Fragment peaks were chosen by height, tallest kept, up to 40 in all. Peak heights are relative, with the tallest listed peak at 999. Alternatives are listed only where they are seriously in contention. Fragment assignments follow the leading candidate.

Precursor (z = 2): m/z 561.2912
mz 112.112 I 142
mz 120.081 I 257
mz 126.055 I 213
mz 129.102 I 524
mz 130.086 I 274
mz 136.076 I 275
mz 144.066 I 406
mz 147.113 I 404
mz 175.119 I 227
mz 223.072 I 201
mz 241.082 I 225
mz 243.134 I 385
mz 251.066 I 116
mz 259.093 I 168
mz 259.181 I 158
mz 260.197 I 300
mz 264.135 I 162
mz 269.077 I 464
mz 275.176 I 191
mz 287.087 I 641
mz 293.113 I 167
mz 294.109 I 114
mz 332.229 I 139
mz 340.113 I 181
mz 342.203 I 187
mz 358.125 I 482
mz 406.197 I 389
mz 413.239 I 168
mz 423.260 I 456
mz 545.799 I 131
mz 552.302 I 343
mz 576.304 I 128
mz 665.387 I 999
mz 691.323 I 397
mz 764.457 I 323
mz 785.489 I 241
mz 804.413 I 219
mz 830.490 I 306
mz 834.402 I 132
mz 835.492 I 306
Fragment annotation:
ion	m/z
y1 +K	147.11
y2 +L	260.20
y3 +Y	423.26
y4 +E	552.30
y5 +L	665.39
y6 +V	764.46
y7 +A	835.49
b2 +(ac)-ED	287.09
b3 +A	358.13
y1-H2O	129.10
y1-NH3	130.09
b2-H2O	269.08
b3-H2O	340.11
a1	144.07
a2	259.09
int. LE	243.13
int. EY	293.11
int. VLE	342.20
int. LEY	406.20
int. AVLE	413.24
immonium Y	136.08
Putative IDs:
  (ac)-EDAVLEYLK | 0.99
Modified residues: acetylation on the N-terminus
Precursor mass error: +2.4 ppm
Matched intensity: 68%
Bonds covered: 7 of 8
Protein match: Moesin (MSN, P26038)
Species: Homo sapiens
Neutral mass: 1120.568 Da
Order not fixed by the main ion series: E1-D2

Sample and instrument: The sample is from Homo sapiens. Protein digestion was performed with trypsin. Fragmented by HCD.